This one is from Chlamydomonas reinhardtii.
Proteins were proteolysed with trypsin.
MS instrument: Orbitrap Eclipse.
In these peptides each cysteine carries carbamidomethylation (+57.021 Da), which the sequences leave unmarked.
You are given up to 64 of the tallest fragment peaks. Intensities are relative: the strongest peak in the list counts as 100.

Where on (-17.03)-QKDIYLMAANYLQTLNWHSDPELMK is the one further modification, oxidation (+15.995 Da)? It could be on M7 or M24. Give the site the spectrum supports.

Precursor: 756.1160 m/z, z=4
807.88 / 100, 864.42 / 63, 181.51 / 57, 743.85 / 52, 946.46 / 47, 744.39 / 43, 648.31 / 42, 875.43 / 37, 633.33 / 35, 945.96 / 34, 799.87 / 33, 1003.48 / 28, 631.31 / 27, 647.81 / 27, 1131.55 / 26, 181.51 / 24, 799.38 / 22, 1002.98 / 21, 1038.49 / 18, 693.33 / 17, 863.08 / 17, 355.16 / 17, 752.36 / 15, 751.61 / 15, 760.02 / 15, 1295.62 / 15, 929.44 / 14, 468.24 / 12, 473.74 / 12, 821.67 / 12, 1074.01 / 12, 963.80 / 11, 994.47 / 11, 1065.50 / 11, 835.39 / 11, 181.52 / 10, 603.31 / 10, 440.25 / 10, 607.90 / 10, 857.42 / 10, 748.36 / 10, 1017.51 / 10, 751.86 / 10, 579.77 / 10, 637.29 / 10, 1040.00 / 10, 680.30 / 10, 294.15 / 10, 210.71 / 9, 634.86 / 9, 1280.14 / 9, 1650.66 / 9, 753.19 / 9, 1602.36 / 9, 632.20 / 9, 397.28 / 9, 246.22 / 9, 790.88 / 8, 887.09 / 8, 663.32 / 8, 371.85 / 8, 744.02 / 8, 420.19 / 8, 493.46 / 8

Compatible with y12++ at 743.85, y13++ at 807.88 and y14++ at 864.42: M24. Not compatible: M7. Answer: M24 ((-17.03)-QKDIYLMAANYLQTLNWHSDPELM(+15.99)K).

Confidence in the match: 99%
Assignments: 807.88 -> y13++; 864.42 -> y14++; 743.85 -> y12++; 946.46 -> b8+; 744.39 -> b6+; 648.31 -> b11++ isotope; 875.43 -> b7+; 633.33 -> y5+; 945.96 -> y15++; 799.87 -> y13-NH3++ isotope; 1003.48 -> y16++ isotope; 631.31 -> b5+; 647.81 -> b11++; 1131.55 -> b10+; 799.38 -> y13-NH3++; 1002.98 -> y16++; 1038.49 -> y17++; 693.33 -> y11++; 355.16 -> b3+; 751.61 -> precursor-H2O++++; 760.02 -> y19+++; 929.44 -> b8-NH3+; 468.24 -> b4+; 473.74 -> b8++; 1074.01 -> y18++; 994.47 -> y16-NH3++; 1065.50 -> y18-NH3++; 835.39 -> y7+; 603.31 -> a5+; 440.25 -> a4+; 857.42 -> b7-H2O+; 1017.51 -> b9+; 751.86 -> precursor-NH3++++; 579.77 -> y9++; 294.15 -> y2+; 420.19 -> internal AANY